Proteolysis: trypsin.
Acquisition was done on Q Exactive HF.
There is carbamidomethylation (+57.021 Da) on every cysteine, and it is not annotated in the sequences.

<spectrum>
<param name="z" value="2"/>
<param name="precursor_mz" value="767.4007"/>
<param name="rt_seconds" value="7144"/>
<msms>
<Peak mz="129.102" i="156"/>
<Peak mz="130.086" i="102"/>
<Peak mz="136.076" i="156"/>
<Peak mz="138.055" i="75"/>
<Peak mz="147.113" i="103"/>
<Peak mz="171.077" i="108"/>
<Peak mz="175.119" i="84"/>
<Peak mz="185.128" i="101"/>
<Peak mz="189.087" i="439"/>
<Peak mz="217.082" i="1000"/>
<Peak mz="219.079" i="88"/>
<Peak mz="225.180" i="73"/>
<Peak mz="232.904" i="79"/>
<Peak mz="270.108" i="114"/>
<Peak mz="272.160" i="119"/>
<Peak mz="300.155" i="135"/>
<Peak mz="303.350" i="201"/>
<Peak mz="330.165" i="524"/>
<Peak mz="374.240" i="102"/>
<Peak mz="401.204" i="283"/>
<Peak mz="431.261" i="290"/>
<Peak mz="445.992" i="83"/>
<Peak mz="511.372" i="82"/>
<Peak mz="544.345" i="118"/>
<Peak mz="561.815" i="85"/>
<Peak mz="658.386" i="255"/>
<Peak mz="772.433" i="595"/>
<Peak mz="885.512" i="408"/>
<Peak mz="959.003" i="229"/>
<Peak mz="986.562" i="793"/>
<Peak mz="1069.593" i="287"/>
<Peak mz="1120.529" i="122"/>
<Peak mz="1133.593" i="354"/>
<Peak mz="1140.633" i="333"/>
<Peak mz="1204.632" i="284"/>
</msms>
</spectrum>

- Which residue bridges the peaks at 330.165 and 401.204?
  The residue mass of alanine (A) is 71.037, which matches the gap of 71.039.

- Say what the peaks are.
  147.113 is y1 | 374.240 is y4 | 431.261 is y5 | 544.345 is y6 | 658.386 is y7 | 772.433 is y8 | 885.512 is y9 | 986.562 is y10 | 1133.593 is y11 | 1204.632 is y12 | 217.082 is b2 | 330.165 is b3 | 401.204 is b4 | 129.102 is y1-H2O | 130.086 is y1-NH3 | 1069.593 is y11-CH4SO | 1140.633 is y12-CH4SO | 189.087 is a2 | 185.128 is internal-LA | 219.079 is internal-AM[Oxidation]

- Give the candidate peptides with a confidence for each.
  SELAM[Oxidation]TLNNLGGGIK
Match confidence: firm

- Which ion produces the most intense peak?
  m/z 217.082 is b2: the first 2 residues (SE), charge 1+.

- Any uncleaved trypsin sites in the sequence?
  Missed sites: 0.

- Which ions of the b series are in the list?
  b2, b3 and b4.

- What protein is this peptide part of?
  Methyl-accepting chemotaxis sensory transducer (NAMH_0537, B9L8J5, Nautilia profundicola), residues 158 to 172.